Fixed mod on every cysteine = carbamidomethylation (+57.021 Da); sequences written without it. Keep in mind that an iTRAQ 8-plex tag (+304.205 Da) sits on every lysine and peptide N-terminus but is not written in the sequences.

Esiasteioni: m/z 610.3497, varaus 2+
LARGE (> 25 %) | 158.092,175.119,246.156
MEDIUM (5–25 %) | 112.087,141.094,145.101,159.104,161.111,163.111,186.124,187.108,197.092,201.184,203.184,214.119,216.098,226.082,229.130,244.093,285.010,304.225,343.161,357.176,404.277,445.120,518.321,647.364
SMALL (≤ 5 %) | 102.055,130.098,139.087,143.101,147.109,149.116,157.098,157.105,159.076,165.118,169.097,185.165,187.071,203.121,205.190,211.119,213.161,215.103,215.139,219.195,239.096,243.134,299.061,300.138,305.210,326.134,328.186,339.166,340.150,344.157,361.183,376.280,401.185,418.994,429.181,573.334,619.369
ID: VNELVDAR
Match confidence: high
Modifications: only the fixed ones
Chemical formula: C45[13C]7H90N15[15N]O17
Theoretical neutral mass: 1218.6875 Da
Error: -2.2 ppm
Intensity explained: 66%
Bonds covered: 6 of 7
From protein: E3 ubiquitin-protein ligase UHRF (Uhrf2, A0ABK0LZ93)
Location: 130-137
Marked peaks:
ion	m/z
imm(E)	102.055
imm(R-NH3)	112.087
y1-H2O+	157.105
y1-NH3+	158.092
internal DA-CO	159.076
y1+	175.119
internal LV-CO	185.165
internal DA	187.071
internal VD-CO	187.108
internal LV	213.161
internal VD	215.103
internal EL-CO	215.139
internal NE-CO	216.098
internal NE-H2O	226.082
y2-NH3+	229.130
internal EL	243.134
internal NE	244.093
y2+	246.156
whole tag	305.210
internal LVD	328.186
internal NEL-H2O	339.166
y3-NH3+	344.157
internal NEL	357.176
y3+	361.183
a1+	376.280
b1+	404.277
b2+	518.321
y5+	573.334
a3+	619.369
b3+	647.364

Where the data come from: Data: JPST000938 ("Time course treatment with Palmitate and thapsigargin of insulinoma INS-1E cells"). Taxonomy: Rattus rattus. Sample details: material: INS-1E insulinoma cells; strain: INS-1E. Enzyme used for proteolysis: trypsin. The measurements used LTQ Orbitrap Velos as the mass spectrometer and HCD for fragmentation.